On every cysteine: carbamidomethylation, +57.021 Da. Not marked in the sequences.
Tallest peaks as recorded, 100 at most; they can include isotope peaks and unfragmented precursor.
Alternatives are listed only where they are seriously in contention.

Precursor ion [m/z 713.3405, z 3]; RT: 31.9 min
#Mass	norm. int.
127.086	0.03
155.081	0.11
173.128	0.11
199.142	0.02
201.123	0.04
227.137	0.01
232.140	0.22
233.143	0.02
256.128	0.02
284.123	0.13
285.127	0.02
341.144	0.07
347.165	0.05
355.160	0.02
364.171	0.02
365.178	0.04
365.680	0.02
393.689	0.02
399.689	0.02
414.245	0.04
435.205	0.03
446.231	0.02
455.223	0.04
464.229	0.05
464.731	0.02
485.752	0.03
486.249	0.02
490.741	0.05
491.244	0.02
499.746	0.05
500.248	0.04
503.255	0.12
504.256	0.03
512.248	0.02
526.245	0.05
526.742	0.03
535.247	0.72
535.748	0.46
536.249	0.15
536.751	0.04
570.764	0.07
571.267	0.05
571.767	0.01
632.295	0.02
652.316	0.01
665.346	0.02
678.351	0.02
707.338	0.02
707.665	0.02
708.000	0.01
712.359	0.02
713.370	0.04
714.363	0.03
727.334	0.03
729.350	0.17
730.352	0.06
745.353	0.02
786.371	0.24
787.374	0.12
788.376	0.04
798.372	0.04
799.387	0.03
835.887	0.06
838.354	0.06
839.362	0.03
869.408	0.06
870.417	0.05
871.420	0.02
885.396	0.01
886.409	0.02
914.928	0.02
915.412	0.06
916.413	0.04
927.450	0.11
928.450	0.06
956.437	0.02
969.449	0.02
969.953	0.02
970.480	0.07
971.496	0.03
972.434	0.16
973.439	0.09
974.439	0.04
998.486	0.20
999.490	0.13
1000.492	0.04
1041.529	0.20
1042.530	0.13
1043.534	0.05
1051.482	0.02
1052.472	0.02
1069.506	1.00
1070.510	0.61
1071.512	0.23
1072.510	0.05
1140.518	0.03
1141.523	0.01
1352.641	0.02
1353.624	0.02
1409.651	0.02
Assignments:
ion	m/z
y2	232.140
y3	347.165
y4	446.231
y5	503.255
y6	632.295
y7	729.350
y7 2+	365.178
y8	786.371
y8 2+	393.689
y9	915.412
y10	972.434
y11 2+	535.247
y12	1140.518
y12 2+	570.764
y20 2+	969.449
b2	201.123
b7	799.387
b9	927.450
b9 2+	464.229
b10	998.486
b10 2+	499.746
b14	1352.641
b15	1409.651
y11-H2O	1051.482
y11-H2O 2+	526.245
b9-H2O 2+	455.223
b10-H2O 2+	490.741
b16-NH3 2+	745.353
a2	173.128
precursor-H2O 3+	707.338
precursor 2+	1069.506
internal-PG-CO	127.086
internal-PG	155.081
internal-PGE	284.123
internal-PGEG	341.144
internal-APGE	355.160
internal-PREE	512.248
y2 isotope	233.143
internal-PGE isotope	285.127
y7 2+ isotope	365.680
b9 2+ isotope	464.731
b10-H2O 2+ isotope	491.244
b10 2+ isotope	500.248
y5 isotope	504.256
y11-H2O 2+ isotope	526.742
y11 2+ isotope	535.748
y11 2+ 2nd isotope	536.249
y11 2+ 3rd isotope	536.751
y12 2+ isotope	571.267
y12 2+ 2nd isotope	571.767
y7 isotope	730.352
y8 isotope	787.374
y8 2nd isotope	788.376
y9 isotope	916.413
b9 isotope	928.450
y20 2+ isotope	969.953
y10 isotope	973.439
y10 2nd isotope	974.439
b10 isotope	999.490
b10 2nd isotope	1000.492
y12 isotope	1141.523
Peptide call: SLPREESAGAAPGEGPEGVDGR - 0.99
Modified residues: none | Molecular formula: C87H140N28O35 | Calculated monoisotopic mass: 2137.0036 Da | Explained intensity: 72% | Bond coverage: 14 of 21 | Protein's organism: Homo sapiens | Measured neutral mass: 2137.000 Da

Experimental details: The sample was prepared from Homo sapiens. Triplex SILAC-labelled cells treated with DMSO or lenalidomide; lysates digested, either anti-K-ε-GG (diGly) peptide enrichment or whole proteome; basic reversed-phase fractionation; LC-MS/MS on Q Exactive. Proteolytic enzyme: trypsin. Precursor fragmentation: HCD.